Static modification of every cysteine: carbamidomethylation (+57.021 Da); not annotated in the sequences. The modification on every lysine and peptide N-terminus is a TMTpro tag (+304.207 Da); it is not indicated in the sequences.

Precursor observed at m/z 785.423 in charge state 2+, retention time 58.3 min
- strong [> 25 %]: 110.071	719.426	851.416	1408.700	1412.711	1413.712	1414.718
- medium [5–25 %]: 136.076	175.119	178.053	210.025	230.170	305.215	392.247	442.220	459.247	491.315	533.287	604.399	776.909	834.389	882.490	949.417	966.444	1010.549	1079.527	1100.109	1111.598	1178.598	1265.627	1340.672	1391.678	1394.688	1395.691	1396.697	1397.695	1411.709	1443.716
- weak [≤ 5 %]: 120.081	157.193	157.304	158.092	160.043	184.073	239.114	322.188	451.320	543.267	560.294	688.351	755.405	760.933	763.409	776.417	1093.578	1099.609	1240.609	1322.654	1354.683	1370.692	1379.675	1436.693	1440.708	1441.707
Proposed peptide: SVIDYQTHFR
Assignment confidence: confident
Theoretical neutral mass: 1568.8272 Da; Matched intensity: 42%; Bonds covered: 9 of 9; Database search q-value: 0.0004; Source protein: Transmembrane emp24 domain-containing protein 7 (Tmed7, D3YZZ5); Taxon: Mus musculus; Measured neutral mass: 1568.831 Da; Residues the ladder does not order: none
Identified fragments:
- 175.119: y1 +R
- 322.188: y2 +F
- 459.247: y3 +H
- 560.294: y4 +T
- 688.351: y5 +Q
- 851.416: y6 +Y
- 966.444: y7 +D
- 1079.527: y8 +I
- 1178.598: y9 +V
- 392.247: b1 +S
- 491.315: b2 +V
- 604.399: b3 +I
- 719.426: b4 +D
- 882.490: b5 +Y
- 1010.549: b6 +Q
- 1111.598: b7 +T
- 158.092: y1-17
- 442.220: y3-17
- 543.267: y4-17
- 834.389: y6-17
- 949.417: y7-17
- 1093.578: b7-18
- 776.417: precursor-18^2+
- 776.909: precursor-17^2+
- 239.114: internal TH
- 110.071: Imm-H
- 120.081: Imm-F
- 136.076: Imm-Y
- 305.215: tag ion

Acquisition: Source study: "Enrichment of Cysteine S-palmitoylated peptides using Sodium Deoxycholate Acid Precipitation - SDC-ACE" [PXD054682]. The study covers Acyrthosiphon pisum and Mus musculus. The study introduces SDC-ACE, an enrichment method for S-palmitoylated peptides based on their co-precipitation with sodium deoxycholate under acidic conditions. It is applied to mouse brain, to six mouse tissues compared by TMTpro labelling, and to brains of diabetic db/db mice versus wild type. Experimental condition: material: tissue membrane protein fraction (pooled TMT mix of six tissues); tmt channels: kidney, heart, brain, liver, brown adipose tissue, white adipose tissue (2 replicates each), tissue mixture; extract: SDC-ACE enriched de-palmitoylated peptides; method: TMTpro labelling, high pH RP fractionation, Orbitrap Exploris 480, HCD; fraction: high pH fraction 04. Protein digestion was performed with trypsin. Fragmentation = HCD.